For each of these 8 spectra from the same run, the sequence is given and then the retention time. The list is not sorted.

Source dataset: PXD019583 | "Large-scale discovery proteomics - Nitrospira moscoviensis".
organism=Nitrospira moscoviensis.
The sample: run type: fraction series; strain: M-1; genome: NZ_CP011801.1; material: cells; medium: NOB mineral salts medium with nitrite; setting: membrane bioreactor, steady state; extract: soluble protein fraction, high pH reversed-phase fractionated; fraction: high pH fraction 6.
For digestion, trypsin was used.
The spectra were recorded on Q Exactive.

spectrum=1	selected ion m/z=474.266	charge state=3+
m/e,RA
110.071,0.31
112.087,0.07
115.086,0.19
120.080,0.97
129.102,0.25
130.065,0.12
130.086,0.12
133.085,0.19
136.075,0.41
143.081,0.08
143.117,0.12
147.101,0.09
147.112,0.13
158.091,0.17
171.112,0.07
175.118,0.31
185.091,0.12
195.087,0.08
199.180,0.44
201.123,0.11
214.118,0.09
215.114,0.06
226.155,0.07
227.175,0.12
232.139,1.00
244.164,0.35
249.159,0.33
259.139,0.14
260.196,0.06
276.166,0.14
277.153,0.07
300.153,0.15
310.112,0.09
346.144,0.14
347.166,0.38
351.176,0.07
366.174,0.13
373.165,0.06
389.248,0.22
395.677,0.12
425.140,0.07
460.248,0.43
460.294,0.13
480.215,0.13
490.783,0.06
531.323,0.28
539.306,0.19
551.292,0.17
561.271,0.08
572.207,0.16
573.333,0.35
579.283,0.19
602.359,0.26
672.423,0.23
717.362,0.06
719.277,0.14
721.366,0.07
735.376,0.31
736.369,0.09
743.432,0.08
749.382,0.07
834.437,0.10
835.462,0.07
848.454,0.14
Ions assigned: 175.118: y1 +R, 232.139: y2 +G, 347.166: y3 +D, 460.248: y4 +L, 573.333: y5 +L, 743.432: y7 +GL, 366.174: b3 +EVH, 480.215: b5 +GG, 579.283: b6 +V, 735.376: b8 +VG, 848.454: b9 +L, 158.091: y1-NH3, 215.114: y2-NH3, 561.271: b6-H2O, 717.362: b8-H2O, 201.123: a2, 551.292: a6, 214.118: GGV internal, 351.176: VHGG internal, 110.071: imm. H, 112.087: imm. R-NH3
Assignment: EVHGGVVGLLLDGR (prob. 99%)
Probably mixed in: FDGHDFVAAALTR/3 at m/z 473.90, with 276.166: y2, 389.248: y3, 531.323: y5, 572.207: b5, 602.359: y6, 719.277: b6
Retention time: 67.8 min

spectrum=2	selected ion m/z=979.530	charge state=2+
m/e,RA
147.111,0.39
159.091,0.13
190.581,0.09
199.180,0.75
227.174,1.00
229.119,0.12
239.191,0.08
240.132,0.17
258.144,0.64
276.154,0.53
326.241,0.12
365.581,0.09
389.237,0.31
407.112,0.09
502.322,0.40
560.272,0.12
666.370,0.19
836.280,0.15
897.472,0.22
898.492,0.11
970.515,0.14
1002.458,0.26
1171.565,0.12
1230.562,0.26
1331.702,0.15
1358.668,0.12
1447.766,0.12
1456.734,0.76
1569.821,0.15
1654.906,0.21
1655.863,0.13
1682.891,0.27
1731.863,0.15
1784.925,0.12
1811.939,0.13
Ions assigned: 147.111: y1 +K, 276.154: y2 +E, 389.237: y3 +L, 502.322: y4 +L, 666.370: y11(2+), 1731.863: y15, 227.174: b2 +II, 326.241: b3 +V, 897.472: b8, 1456.734: b13, 1569.821: b14 +L, 1682.891: b15 +L, 1811.939: b16 +E, 258.144: y2-H2O, 199.180: a2, 1654.906: a15, 970.515: prec-H2O(2+), 229.119: VE internal, 560.272: PFVTD internal
Assignment: IIVEGDNRPFVTDLLEK (prob. 99%)
Retention time: 74.0 min

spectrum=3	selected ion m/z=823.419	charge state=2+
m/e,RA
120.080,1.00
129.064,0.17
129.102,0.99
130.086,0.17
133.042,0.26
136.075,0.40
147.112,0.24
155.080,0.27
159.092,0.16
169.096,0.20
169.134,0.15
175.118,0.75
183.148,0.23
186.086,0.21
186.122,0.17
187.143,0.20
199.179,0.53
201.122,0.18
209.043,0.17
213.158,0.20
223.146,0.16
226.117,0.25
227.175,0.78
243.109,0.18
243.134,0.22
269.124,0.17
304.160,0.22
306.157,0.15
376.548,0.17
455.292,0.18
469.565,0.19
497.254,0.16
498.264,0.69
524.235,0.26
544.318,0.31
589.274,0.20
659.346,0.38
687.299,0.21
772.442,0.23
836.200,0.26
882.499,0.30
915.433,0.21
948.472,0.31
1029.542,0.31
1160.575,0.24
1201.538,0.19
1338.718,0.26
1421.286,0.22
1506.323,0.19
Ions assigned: 175.118: y1 +R, 544.318: y4 +QLQ, 659.346: y5 +D, 772.442: y6 +I, 1029.542: y8 +EQ, 1160.575: y9 +M, 227.175: b2 +IL, 199.179: a2, 133.042: imm. C(cam)
Assignment: ILVC[Carbamidomethyl]MEQIDQLQR (prob. 99%)
Retention time: 74.4 min

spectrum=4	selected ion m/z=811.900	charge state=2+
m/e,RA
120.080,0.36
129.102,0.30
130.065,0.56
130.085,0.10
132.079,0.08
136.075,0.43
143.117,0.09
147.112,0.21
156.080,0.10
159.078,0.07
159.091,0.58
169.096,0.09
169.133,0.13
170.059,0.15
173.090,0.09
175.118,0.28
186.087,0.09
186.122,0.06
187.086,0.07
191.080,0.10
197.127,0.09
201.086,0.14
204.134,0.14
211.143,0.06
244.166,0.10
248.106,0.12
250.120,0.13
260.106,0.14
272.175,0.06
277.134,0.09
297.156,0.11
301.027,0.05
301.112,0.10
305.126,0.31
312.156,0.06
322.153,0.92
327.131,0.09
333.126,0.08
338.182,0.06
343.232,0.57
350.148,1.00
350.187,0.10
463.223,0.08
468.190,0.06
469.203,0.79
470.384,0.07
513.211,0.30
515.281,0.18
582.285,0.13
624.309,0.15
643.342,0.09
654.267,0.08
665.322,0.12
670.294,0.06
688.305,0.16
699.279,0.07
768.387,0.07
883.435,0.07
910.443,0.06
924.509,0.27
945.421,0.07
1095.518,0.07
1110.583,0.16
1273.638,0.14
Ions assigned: 147.112: y1 +K, 343.232: y3 +PV, 515.281: y5 +GD, 643.342: y6 +Q, 924.509: y9 +IPA, 1110.583: y10 +W, 1273.638: y11 +Y, 350.148: b2 +WY, 513.211: b3 +Y, 699.279: b4 +W, 129.102: y1-H2O, 130.085: y1-NH3, 322.153: a2, 169.096: PA internal, 169.133: PV-CO internal, 186.087: QG internal, 197.127: PV internal, 211.143: IP internal, 297.156: PAQ internal, 301.112: QGD internal, 312.156: DPV internal, 327.131: YY internal, 469.203: PAQGD internal, 136.075: imm. Y, 159.091: imm. W
Assignment: WYYWIPAQGDPVK (prob. 99%)
Retention time: 83.0 min

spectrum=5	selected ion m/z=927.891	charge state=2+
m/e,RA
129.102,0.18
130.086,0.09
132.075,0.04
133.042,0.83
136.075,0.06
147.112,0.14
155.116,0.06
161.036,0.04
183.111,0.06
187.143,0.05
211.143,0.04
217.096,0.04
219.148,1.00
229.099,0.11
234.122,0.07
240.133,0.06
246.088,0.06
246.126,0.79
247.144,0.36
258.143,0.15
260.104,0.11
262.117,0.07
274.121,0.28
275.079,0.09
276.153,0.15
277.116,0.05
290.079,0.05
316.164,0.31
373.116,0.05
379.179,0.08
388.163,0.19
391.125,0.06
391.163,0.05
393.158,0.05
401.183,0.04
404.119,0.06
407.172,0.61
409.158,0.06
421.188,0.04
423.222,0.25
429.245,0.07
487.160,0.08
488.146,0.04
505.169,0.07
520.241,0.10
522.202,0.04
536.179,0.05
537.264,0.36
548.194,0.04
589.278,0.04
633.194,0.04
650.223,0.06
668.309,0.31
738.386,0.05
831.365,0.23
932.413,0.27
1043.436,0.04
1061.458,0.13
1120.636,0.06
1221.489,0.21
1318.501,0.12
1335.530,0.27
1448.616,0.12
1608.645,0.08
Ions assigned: 147.112: y1 +K, 276.153: y2 +E, 423.222: y3 +F, 537.264: y4 +N, 668.309: y5 +M, 831.365: y6 +Y, 932.413: y7 +T, 1061.458: y8 +E, 1221.489: y9 +C[Carbamidomethyl], 1335.530: y10 +N, 1448.616: y11 +L, 1608.645: y12 +C[Carbamidomethyl], 247.144: b2 +FV, 407.172: b3 +C[Carbamidomethyl], 129.102: y1-H2O, 130.086: y1-NH3, 258.143: y2-H2O, 520.241: y4-NH3, 1043.436: y8-H2O, 219.148: a2, 379.179: a3, 234.122: NF-CO internal, 246.088: MN internal, 246.126: C[Carbamidomethyl]L-CO internal, 260.104: VC[Carbamidomethyl] internal, 262.117: NF internal, 274.121: C[Carbamidomethyl]L internal, 275.079: NC[Carbamidomethyl] internal, 277.116: FE internal, 290.079: C[Carbamidomethyl]E internal, 373.116: C[Carbamidomethyl]ET-H2O internal, 388.163: C[Carbamidomethyl]LN internal, 391.125: C[Carbamidomethyl]ET internal, 391.163: NFE internal, 393.158: MNF internal, 404.119: NC[Carbamidomethyl]E internal, 505.169: NC[Carbamidomethyl]ET internal, 522.202: MNFE internal, 548.194: C[Carbamidomethyl]LNC[Carbamidomethyl] internal, 133.042: imm. C(cam), 136.075: imm. Y
Assignment: FVC[Carbamidomethyl]LNC[Carbamidomethyl]ETYMNFEK (prob. 99%)
Retention time: 74.5 min

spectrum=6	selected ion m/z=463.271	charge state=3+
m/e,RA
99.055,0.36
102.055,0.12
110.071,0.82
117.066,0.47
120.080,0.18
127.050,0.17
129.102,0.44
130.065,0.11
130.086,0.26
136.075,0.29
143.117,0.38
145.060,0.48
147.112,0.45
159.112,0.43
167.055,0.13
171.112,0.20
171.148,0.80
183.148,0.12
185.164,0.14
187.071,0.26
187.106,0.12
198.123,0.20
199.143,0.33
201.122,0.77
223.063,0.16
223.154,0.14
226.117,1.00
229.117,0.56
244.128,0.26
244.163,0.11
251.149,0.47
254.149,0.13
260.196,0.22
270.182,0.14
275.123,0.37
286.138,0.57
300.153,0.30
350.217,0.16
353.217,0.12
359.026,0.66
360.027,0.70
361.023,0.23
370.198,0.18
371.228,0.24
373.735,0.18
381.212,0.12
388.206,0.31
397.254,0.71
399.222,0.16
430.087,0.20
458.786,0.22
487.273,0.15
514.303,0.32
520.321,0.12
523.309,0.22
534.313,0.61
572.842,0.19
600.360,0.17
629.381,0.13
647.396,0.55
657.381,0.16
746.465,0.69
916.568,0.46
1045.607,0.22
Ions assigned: 147.112: y1 +K, 260.196: y2 +L, 397.254: y3 +H, 534.313: y4 +H, 647.396: y5 +L, 746.465: y6 +V, 373.735: y6(2+), 916.568: y8 +GI, 458.786: y8(2+), 1045.607: y9 +E, 523.309: y9(2+), 572.842: y10(2+) +V, 145.060: b2 +GS, 244.128: b3 +V, 129.102: y1-H2O, 130.086: y1-NH3, 514.303: y9-H2O(2+), 657.381: y12-NH3(2+), 127.050: b2-H2O, 226.117: b3-H2O, 487.273: b10-H2O(2+), 117.066: a2, 143.117: GI-CO internal, 159.112: SV-CO internal, 171.112: GI internal, 171.148: VV-CO internal, 187.071: EG internal, 187.106: SV internal, 199.143: VV internal, 201.122: VE-CO internal, 223.154: LH-CO internal, 229.117: VE internal, 251.149: LH internal, 270.182: GIV internal, 275.123: HH internal, 286.138: VEG internal, 300.153: EGI internal, 350.217: VLH internal, 388.206: LHH internal, 399.222: VEGI internal, 102.055: imm. E, 110.071: imm. H
Assignment: GSVVEGIVLHHLK (prob. 99%)
Retention time: 49.5 min

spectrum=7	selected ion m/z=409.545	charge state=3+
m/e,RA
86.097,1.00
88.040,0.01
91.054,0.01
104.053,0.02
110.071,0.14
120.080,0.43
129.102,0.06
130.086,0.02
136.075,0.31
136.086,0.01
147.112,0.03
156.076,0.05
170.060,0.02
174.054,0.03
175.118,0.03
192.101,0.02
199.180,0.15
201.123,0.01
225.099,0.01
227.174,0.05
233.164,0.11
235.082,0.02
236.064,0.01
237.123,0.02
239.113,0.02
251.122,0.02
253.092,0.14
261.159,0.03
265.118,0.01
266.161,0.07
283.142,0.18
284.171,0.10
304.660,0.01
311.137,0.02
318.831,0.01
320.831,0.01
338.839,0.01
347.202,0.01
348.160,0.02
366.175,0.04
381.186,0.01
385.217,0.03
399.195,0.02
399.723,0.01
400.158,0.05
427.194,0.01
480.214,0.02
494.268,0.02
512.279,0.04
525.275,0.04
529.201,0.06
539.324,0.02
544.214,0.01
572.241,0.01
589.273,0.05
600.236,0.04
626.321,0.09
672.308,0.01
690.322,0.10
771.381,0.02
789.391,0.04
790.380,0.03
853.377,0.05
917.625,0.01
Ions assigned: 147.112: y1 +K, 284.171: y2 +H, 385.217: y3 +T, 589.273: y5 +GM[Oxidation], 690.322: y6 +T, 853.377: y7 +Y, 427.194: y7(2+), 227.174: b2 +IL, 129.102: y1-H2O, 130.086: y1-NH3, 266.161: y2-H2O, 525.275: y5-CH4SO, 572.241: y5-NH3, 626.321: y6-CH4SO, 672.308: y6-H2O, 199.180: a2, 233.164: LF-CO internal, 237.123: YT-CO internal, 239.113: TH internal, 261.159: LF internal, 265.118: YT internal, 283.142: FY-CO internal, 311.137: FY internal, 86.097: imm. L/I, 104.053: imm. M, 110.071: imm. H, 120.080: imm. F, 136.075: imm. Y
Assignment: ILFYTGM[Oxidation]THK (prob. 99%)
Retention time: 35.0 min

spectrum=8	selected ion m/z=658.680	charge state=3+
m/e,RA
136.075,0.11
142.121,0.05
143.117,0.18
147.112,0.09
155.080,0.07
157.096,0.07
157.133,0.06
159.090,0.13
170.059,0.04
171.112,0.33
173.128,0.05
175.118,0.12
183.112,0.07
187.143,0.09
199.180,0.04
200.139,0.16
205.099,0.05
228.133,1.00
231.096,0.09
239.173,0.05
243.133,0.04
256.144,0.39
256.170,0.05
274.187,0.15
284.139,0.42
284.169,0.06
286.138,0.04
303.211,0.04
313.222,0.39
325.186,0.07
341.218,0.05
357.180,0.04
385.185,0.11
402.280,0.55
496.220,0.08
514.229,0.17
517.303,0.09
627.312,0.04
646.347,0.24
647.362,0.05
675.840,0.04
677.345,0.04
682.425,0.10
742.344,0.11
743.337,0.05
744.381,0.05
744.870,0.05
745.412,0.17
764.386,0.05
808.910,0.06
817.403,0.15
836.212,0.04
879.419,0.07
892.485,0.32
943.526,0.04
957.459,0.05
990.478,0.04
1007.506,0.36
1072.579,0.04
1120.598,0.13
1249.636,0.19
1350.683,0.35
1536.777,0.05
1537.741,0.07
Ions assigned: 147.112: y1 +K, 303.211: y2 +R, 402.280: y3 +V, 517.303: y4 +D, 646.347: y5 +E, 745.412: y6 +V, 892.485: y7 +F, 1007.506: y8 +D, 1120.598: y9 +I, 1249.636: y10 +E, 1350.683: y11 +T, 675.840: y11(2+), 1536.777: y12 +W, 817.403: y13(2+) +P, 171.112: b2 +IG, 228.133: b3 +G, 341.218: b4 +L, 990.478: y8-NH3, 808.910: y13-NH3(2+), 143.117: a2, 200.139: a3, 313.222: a4, 231.096: TE internal, 243.133: EI internal, 256.144: PW-CO internal, 284.139: PW internal, 325.186: GGLP internal, 385.185: PWT internal, 514.229: PWTE internal, 627.312: PWTEI internal, 159.090: imm. W
Assignment: IGGLPWTEIDFVEDVRK (prob. 99%)
Retention time: 92.2 min